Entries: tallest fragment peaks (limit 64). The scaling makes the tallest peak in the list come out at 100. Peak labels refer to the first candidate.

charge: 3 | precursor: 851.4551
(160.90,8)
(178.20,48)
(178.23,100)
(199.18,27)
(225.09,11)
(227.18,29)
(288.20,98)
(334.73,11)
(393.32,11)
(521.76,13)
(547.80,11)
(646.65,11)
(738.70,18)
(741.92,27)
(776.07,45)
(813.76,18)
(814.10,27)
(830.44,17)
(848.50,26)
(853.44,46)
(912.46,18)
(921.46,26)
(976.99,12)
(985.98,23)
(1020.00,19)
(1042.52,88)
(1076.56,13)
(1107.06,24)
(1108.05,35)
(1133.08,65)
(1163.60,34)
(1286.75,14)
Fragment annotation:
ion	m/z
y2 +LR	288.20
y7	830.44
y9 +PD	1042.52
y9²⁺	521.76
y16²⁺	921.46
y17²⁺ +E	985.98
y18²⁺ +K[GG]	1107.06
y19²⁺ +I	1163.60
y19³⁺	776.07
y20³⁺ +I	813.76
b2 +II	227.18
b6	848.50
b10	1286.75
b19²⁺	1133.08
y16-H2O²⁺	912.46
y17-H2O²⁺	976.99
a2	199.18
Best candidate: IIIK[GG]EHPVIESHPDNALEDLR
Est. probability: 90%
Lower-ranked matches: none
PTMs: a diglycine remnant of ubiquitin on K4
Formula: C112H182N32O36
Precursor error: +1.6 ppm
Explained intensity: 59%
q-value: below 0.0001
Taxon: Homo sapiens
Observed mass: 2551.343 Da
Order not shown by the fragments: P7-E10, S11-H12, P13-D14, N15-D19, L20-R21

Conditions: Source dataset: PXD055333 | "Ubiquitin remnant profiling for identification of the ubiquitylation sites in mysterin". The sample originates from Homo sapiens. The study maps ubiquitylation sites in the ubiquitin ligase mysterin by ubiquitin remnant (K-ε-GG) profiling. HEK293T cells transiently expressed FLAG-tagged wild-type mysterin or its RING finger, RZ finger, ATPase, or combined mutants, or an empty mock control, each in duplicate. Experimental condition: strain: HEK293T; material: cells; extract: K-ε-GG ubiquitin remnant peptide enrichment. Proteins were subjected to digestion with trypsin. The spectra come from Orbitrap Fusion Lumos, and fragmentation was by HCD.